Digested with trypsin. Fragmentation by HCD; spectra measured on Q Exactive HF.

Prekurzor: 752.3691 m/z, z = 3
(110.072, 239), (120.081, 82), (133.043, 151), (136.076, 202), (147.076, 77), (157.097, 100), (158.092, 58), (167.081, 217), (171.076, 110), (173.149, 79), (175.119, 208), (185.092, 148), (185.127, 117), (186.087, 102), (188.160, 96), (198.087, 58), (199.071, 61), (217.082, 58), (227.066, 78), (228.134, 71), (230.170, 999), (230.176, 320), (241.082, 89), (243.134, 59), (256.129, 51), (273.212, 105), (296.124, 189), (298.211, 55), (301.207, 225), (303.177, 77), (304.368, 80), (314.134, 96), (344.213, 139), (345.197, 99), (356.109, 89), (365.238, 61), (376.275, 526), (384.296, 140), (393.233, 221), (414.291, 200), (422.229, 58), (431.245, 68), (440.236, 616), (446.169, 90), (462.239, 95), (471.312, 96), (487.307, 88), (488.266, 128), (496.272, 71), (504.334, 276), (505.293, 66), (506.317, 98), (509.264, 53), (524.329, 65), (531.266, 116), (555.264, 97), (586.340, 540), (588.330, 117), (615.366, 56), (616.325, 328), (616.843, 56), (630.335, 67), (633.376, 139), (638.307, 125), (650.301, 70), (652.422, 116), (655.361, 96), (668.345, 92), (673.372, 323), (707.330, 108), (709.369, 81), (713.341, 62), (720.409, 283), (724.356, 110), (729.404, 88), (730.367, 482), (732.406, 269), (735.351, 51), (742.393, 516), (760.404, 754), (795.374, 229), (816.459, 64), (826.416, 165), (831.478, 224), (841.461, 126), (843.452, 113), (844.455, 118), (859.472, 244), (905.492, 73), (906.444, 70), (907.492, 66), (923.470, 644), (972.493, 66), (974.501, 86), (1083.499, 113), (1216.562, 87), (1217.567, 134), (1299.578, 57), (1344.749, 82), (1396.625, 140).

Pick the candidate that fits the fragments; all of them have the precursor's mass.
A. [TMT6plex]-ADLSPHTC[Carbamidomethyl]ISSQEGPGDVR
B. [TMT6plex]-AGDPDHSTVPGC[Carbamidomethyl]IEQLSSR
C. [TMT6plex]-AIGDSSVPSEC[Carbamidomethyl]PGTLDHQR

[TMT6plex]-AIGDSSVPSEC[Carbamidomethyl]PGTLDHQR, listed as C. How many b and y ions does each candidate match? 2 for A, 3 for B and 18 for C.

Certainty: 0.99
Labelled peaks: 230.170 is whole tag; 760.404 is b6; 923.470 is y8; 440.236 is y3; 586.340 is b4; 742.393 is b6-H2O; 673.372 is b5; 732.406 is a6; 859.472 is b7; 110.072 is immonium H; 301.207 is b1; 831.478 is a7; 175.119 is y1; 414.291 is b2; 296.124 is internal-PSE-H2O; 826.416 is y7; 133.043 is immonium C(cam); 1396.625 is y12; 841.461 is b7-H2O; 1083.499 is y9; 273.212 is a1; 555.264 is y4; 655.361 is b5-H2O; 471.312 is b3; 314.134 is internal-PSE; 462.239 is y8 2+; 668.345 is y5; 303.177 is y2; 906.444 is y8-NH3; 422.229 is y3-H2O; 158.092 is y1-NH3; 1299.578 is y11; 256.129 is internal-PGT